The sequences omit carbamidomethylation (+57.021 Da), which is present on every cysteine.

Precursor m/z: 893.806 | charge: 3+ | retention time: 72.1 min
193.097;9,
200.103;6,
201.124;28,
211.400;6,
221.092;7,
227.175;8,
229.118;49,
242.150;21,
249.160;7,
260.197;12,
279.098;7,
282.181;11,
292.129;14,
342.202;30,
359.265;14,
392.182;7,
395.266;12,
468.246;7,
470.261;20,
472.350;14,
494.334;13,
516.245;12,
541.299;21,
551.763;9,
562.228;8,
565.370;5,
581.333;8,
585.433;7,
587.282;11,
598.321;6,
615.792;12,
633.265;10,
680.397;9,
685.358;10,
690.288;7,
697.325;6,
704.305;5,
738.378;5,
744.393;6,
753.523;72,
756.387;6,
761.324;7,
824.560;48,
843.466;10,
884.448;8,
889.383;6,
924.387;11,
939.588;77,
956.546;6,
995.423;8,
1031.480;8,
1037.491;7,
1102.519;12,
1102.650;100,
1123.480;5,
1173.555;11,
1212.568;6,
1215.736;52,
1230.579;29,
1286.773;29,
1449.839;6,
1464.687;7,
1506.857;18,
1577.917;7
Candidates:
1. DLLQAGSAQM[Oxidation]AAGYALYDAPALLVLK (very high, 99%)
Chemical formula: C121H195N29O37S
Cleavages seen: 22 of 25
Source protein: fructose-bisphosphatase (PHG027, Q7WXT9)
Residues: 151-176
Precursor neutral mass: 2678.396 Da
Stretches of unproven order: D1-L2, P20-A21, L25-K26
Explained peaks:
m/z 260.197: y2
m/z 359.265: y3
m/z 472.350: y4
m/z 585.433: y5
m/z 753.523: y7
m/z 824.560: y8
m/z 939.588: y9
m/z 1102.650: y10
m/z 1215.736: y11
m/z 1286.773: y12
m/z 1449.839: y13
m/z 1506.857: y14
m/z 229.118: b2
m/z 342.202: b3
m/z 470.261: b4
m/z 541.299: b5
m/z 598.321: b6
m/z 685.358: b7
m/z 756.387: b8
m/z 884.448: b9
m/z 1031.480: b10
m/z 1102.519: b11
m/z 1173.555: b12
m/z 1230.579: b13
m/z 1464.687: b15
m/z 738.378: b8-H2O
m/z 1212.568: b13-H2O
m/z 201.124: a2
m/z 193.097: int. GY-CO
m/z 200.103: int. QA
m/z 221.092: int. GY
m/z 227.175: int. LL
m/z 242.150: int. LQ
m/z 279.098: int. YD
m/z 282.181: int. PAL
m/z 292.129: int. AGY
m/z 392.182: int. LYD
m/z 395.266: int. PALL
m/z 494.334: int. PALLV

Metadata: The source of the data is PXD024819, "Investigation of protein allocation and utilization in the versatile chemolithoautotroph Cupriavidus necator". The material is from Cupriavidus necator H16. Sample details: strain: H16 (DSM 428); genome: GCA_000009285.2; material: whole cells; setting: chemostat steady state; medium: minimal medium, ammonium limitation (fructose carbon source); dilution rate: 0.20 per hour. Protease: trypsin. The measurements used Q Exactive HF as the mass spectrometer and HCD for fragmentation.